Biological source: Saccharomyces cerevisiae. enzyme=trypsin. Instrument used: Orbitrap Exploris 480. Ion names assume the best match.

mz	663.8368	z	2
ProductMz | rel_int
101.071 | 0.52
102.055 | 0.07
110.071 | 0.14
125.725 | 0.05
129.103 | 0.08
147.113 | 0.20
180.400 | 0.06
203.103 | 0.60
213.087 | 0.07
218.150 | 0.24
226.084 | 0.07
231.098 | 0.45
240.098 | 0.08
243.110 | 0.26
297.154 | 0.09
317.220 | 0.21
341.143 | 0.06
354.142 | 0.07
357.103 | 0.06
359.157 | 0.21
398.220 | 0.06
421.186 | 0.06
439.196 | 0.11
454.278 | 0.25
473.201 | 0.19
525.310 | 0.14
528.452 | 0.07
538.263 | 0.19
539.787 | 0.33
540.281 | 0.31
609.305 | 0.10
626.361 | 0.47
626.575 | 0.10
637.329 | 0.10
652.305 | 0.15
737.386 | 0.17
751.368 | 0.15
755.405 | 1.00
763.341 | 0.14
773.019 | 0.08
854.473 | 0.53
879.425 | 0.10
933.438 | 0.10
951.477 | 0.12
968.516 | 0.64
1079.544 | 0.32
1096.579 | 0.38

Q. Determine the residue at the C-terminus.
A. Lysine, K.

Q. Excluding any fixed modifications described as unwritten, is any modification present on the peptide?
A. The answer is no.

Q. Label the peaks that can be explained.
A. 147.11 y1 +K, 218.15 y2 +A, 317.22 y3 +V, 454.28 y4 +H, 525.31 y5 +A, 626.36 y6 +T, 755.41 y7 +E, 854.47 y8 +V, 968.52 y9 +N, 1096.58 y10 +Q, 231.10 b2 +TE, 359.16 b3 +Q, 473.20 b4 +N, 129.10 y1-H2O, 1079.54 y10-NH3, 539.79 y10-H2O^2, 540.28 y10-NH3^2, 213.09 b2-H2O, 341.14 b3-H2O, 203.10 a2, 243.11 QN internal, 439.20 ETAH internal, 101.07 Q immonium, 102.06 E immonium, 110.07 H immonium

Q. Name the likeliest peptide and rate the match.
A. {"TEQNVETAHVAK": "almost certain, 99%"}

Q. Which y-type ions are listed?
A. y1, y2, y3, y4, y5, y6, y7, y8, y9 and y10.